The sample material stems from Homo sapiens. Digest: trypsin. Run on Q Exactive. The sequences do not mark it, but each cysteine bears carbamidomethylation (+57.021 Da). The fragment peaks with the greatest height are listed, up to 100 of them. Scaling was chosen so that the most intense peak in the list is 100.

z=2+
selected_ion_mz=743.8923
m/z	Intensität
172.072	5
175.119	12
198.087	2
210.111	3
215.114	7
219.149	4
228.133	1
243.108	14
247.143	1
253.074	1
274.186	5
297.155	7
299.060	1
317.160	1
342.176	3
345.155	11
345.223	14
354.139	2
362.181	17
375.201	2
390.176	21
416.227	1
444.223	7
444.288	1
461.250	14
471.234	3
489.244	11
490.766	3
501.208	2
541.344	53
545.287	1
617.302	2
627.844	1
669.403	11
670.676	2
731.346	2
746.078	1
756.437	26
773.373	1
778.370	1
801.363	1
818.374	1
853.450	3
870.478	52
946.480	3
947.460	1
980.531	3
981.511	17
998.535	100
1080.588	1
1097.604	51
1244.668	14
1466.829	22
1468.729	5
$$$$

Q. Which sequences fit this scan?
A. GGGAFVQNSQPVAVR
How sure: 99%

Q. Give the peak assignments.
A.
b3 172.07
y1 175.12
a4 215.11
internal FV-CO 219.15
internal VQ 228.13
b4 243.11
internal FV 247.14
y2 274.19
internal VQN 342.18
y3 345.22
a5 362.18
internal FVQ 375.20
b5 390.18
y4 444.29
a6 461.25
b6-H2O 471.23
b6 489.24
y9-H2O++ 490.77
y5 541.34
b7 617.30
y6 669.40
b8 731.35
y7 756.44
b9 818.37
y8-NH3 853.45
y8 870.48
y9-H2O 980.53
y9-NH3 981.51
y9 998.54
y10 1097.60
y11 1244.67

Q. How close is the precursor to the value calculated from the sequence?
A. Using the theoretical m/z of 743.8917, one obtains an error of +0.8 ppm.

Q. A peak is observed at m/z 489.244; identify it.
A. Ion: b6. m/z: 489.244. Corresponds to the first 6 residues (GGGAFV), charge 1+.